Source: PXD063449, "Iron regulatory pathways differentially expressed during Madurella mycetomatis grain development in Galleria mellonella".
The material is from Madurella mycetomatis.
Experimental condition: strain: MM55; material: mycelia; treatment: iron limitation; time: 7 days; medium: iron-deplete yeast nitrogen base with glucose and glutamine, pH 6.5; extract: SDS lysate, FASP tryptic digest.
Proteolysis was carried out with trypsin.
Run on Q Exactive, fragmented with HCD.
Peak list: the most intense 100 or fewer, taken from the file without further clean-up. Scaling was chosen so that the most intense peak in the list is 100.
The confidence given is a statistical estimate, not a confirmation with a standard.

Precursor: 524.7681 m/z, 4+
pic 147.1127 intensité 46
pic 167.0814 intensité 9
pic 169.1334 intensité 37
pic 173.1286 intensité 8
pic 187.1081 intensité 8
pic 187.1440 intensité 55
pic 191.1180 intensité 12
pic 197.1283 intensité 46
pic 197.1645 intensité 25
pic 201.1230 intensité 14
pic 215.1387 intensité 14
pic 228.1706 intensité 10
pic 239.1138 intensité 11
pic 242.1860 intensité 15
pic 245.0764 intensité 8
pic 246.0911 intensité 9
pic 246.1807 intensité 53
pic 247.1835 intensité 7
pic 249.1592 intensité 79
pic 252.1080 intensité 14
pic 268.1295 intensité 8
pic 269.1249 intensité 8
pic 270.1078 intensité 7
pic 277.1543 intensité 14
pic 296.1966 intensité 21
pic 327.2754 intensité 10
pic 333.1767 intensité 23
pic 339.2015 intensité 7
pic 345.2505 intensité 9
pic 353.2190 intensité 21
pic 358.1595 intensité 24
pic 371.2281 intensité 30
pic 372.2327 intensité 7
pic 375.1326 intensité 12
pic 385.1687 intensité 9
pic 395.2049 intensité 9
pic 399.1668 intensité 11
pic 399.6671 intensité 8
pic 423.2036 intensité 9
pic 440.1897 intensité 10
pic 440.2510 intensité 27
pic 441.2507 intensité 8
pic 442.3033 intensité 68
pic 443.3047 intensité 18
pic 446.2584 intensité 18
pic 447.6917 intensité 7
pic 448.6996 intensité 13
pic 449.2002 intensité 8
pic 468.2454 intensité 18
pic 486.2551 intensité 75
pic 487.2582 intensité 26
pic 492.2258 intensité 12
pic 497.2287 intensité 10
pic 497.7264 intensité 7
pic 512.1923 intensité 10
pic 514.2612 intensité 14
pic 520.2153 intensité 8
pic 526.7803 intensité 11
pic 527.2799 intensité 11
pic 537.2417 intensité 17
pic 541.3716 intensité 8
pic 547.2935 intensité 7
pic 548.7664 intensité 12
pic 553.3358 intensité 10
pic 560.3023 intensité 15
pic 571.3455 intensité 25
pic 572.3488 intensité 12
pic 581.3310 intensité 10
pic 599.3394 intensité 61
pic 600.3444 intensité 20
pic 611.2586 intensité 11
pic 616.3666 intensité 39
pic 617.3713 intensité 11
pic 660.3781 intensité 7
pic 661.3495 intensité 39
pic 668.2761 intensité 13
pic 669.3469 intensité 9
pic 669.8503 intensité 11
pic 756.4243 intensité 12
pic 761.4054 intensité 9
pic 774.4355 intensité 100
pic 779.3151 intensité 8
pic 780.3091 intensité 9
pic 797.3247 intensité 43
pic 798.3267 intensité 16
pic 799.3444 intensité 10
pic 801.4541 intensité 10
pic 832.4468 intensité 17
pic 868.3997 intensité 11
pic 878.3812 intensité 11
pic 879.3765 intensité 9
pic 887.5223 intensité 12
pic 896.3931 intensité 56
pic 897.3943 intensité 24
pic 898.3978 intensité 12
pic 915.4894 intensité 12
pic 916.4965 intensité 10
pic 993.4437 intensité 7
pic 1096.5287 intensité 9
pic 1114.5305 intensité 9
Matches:
1. KLEDLC(cam)PSTHNMEVPVVK | 99%
Modified residues: carbamidomethylation on C6
Chemical formula: C90H150N24O29S2
Theoretical neutral mass: 2095.0442 Da
Precursor mass error: -0.4 ppm
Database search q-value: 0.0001
Measured neutral mass: 2095.043 Da
Residues the ladder does not order: K1-L2, P7-T9, M12-E13
Fragment ions: 147.1127 is y(1)+ +K; 246.1807 is y(2)+ +V; 345.2505 is y(3)+ +V; 173.1286 is y(3)++; 442.3033 is y(4)+ +P; 541.3716 is y(5)+ +V; 801.4541 is y(7)+ +ME; 915.4894 is y(8)+ +N; 526.7803 is y(9)++ +H; 669.3469 is y(12)++ +PST; 242.1860 is b(2)+ +KL; 371.2281 is b(3)+ +E; 486.2551 is b(4)+ +D; 599.3394 is b(5)+ +L; 228.1706 is y(2)-H2O+; 353.2190 is b(3)-H2O+; 468.2454 is b(4)-H2O+; 581.3310 is b(5)-H2O+; 571.3455 is a(5)+; 296.1966 is internal VPV; 358.1595 is internal LED; 375.1326 is internal NME; 440.1897 is internal STHN; 512.1923 is internal HNME; 537.2417 is internal PSTHN; 247.1835 is y(2)+ M+1; 372.2327 is b(3)+ M+1; 443.3047 is y(4)+ M+1; 487.2582 is b(4)+ M+1; 527.2799 is y(9)++ M+1; 572.3488 is a(5)+ M+1; 600.3444 is b(5)+ M+1; 669.8503 is y(12)++ M+1; 916.4965 is y(8)+ M+1